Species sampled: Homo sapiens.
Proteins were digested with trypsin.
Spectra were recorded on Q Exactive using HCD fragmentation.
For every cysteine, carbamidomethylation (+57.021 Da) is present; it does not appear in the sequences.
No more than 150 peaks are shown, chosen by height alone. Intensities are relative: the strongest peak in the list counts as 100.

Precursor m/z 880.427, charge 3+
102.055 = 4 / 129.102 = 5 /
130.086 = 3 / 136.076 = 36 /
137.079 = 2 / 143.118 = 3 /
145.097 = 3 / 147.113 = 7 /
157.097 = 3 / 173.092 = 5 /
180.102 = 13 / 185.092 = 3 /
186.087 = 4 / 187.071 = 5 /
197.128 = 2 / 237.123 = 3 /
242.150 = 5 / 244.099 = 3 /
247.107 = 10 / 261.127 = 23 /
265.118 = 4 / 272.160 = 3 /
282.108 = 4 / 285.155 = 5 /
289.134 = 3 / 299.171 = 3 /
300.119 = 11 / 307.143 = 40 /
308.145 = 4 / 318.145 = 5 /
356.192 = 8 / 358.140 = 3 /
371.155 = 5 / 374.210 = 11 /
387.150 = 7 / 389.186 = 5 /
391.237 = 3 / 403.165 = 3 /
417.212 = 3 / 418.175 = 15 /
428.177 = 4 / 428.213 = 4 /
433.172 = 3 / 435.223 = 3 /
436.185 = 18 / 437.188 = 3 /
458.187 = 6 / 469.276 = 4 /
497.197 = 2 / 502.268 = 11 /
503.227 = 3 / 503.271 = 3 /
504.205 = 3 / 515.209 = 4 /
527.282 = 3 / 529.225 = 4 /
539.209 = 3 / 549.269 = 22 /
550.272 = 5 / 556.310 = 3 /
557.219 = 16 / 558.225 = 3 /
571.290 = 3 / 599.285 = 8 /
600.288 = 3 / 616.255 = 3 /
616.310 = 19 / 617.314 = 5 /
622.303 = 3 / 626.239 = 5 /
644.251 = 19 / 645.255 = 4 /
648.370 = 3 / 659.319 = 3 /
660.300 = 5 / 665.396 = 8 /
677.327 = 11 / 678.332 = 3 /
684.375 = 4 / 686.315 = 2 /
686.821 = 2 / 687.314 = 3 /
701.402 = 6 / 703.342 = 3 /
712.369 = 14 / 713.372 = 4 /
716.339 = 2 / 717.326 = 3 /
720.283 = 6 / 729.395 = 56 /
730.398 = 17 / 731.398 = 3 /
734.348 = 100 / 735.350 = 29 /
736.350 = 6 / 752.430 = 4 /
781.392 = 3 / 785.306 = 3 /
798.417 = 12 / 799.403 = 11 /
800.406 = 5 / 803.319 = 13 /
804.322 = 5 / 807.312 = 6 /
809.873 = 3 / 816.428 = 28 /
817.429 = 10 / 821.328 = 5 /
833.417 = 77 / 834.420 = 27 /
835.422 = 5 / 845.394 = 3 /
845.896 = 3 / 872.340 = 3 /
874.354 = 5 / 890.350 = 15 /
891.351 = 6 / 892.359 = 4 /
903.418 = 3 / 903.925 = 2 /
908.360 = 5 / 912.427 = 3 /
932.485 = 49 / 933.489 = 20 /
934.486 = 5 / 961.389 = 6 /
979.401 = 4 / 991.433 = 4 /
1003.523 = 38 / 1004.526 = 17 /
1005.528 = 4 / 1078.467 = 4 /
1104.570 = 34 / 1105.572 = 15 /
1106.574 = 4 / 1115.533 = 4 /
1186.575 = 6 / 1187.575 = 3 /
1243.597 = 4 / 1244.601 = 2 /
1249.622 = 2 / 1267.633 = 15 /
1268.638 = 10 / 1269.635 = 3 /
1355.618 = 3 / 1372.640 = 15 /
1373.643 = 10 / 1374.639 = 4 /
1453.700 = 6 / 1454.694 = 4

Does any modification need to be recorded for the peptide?
Yes. On the peptide: oxidation on M2.

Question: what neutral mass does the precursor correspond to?
Applying (m/z − 1.00728) × 3 yields 2638.259 Da.

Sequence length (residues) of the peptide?
The peptide is 24 residues long.

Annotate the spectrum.
| m/z | ion |
|---|---|
| 147.113 | y1 |
| 307.143 | y2 |
| 436.185 | y3 |
| 549.269 | y4 |
| 677.327 | y5 |
| 734.348 | y6 |
| 833.417 | y7 |
| 417.212 | y7^2+ |
| 932.485 | y8 |
| 1003.523 | y9 |
| 1104.570 | y10 |
| 1267.633 | y11 |
| 1453.700 | y13 |
| 912.427 | y17^2+ |
| 261.127 | b2 |
| 374.210 | b3 |
| 502.268 | b4 |
| 616.310 | b5 |
| 729.395 | b6 |
| 816.428 | b7 |
| 1115.533 | b10 |
| 1186.575 | b11 |
| 1243.597 | b12 |
| 1372.640 | b13 |
| 129.102 | y1-18 |
| 130.086 | y1-17 |
| 289.134 | y2-18 |
| 418.175 | y3-18 |
| 659.319 | y5-18 |
| 660.300 | y5-17 |
| 716.339 | y6-18 |
| 717.326 | y6-17 |
| 1249.622 | y11-18 |
| 903.418 | y17-18^2+ |
| 197.128 | b2-64 |
| 599.285 | b5-17 |
| 665.396 | b6-64 |
| 712.369 | b6-17 |
| 752.430 | b7-64 |
| 798.417 | b7-18 |
| 799.403 | b7-17 |
| 1355.618 | b13-17 |
| 701.402 | a6 |
| 145.097 | int. TA-28 |
| 157.097 | int. VG |
| 173.092 | int. TA |
| 185.092 | int. SP |
| 186.087 | int. GQ |
| 187.071 | int. DA |
| 237.123 | int. YT-28 |
| 242.150 | int. LQ |
| 247.107 | int. YT-18 |
| 265.118 | int. YT |
| 272.160 | int. TAV |
| 282.108 | int. PSD-18 |
| 285.155 | int. VGQ |
| 299.171 | int. GQL |
| 300.119 | int. PSD |
| 356.192 | int. LQN |
| 371.155 | int. PSDA |
| 387.150 | int. SPSD |
| 389.186 | int. M[Oxidation]LQ |
| 403.165 | int. LEC |
| 428.177 | int. PSDAG |
| 428.213 | int. GQLE |
| 435.223 | int. YTAV |
| 469.276 | int. LQNI |
| 503.227 | int. M[Oxidation]LQN |
| 557.219 | int. PSDAGE |
| 102.055 | imm. E |
| 136.076 | imm. Y |
| 137.079 | imm. Y isotope |
| 308.145 | y2 isotope |
| 437.188 | y3 isotope |
| 503.271 | b4 isotope |
| 550.272 | y4 isotope |
| 558.225 | int. PSDAGE isotope |
| 600.288 | b5-17 isotope |
| 617.314 | b5 isotope |
| 678.332 | y5 isotope |
| 713.372 | b6-17 isotope |
| 730.398 | b6 isotope |
| 731.398 | b6 2nd isotope |
| 735.350 | y6 isotope |
| 736.350 | y6 2nd isotope |
| 800.406 | b7-17 isotope |
| 817.429 | b7 isotope |
| 834.420 | y7 isotope |
| 835.422 | y7 2nd isotope |
| 903.925 | y17-18^2+ isotope |
| 933.489 | y8 isotope |
| 934.486 | y8 2nd isotope |
| 1004.526 | y9 isotope |
| 1005.528 | y9 2nd isotope |
| 1105.572 | y10 isotope |
| 1106.574 | y10 2nd isotope |
| 1187.575 | b11 isotope |
| 1244.601 | b12 isotope |
| 1268.638 | y11 isotope |
| 1269.635 | y11 2nd isotope |
| 1373.643 | b13 isotope |
| 1374.639 | b13 2nd isotope |
| 1454.694 | y13 isotope |

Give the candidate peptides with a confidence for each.
LM[Oxidation]LQNISPSDAGEYTAVVGQLECK, probability 0.99

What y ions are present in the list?
y1, y2, y3, y4, y5, y6, y7, y8, y9, y10, y11, y13 and y17.

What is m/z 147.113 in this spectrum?
Ion y1 is the peak at m/z 147.113: the last residue (K), charge 1+.

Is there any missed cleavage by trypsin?
No site was missed.

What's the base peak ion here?
The peak at m/z 734.348 comes from y6, that is, the last 6 residues (GQLECK), charge 1+.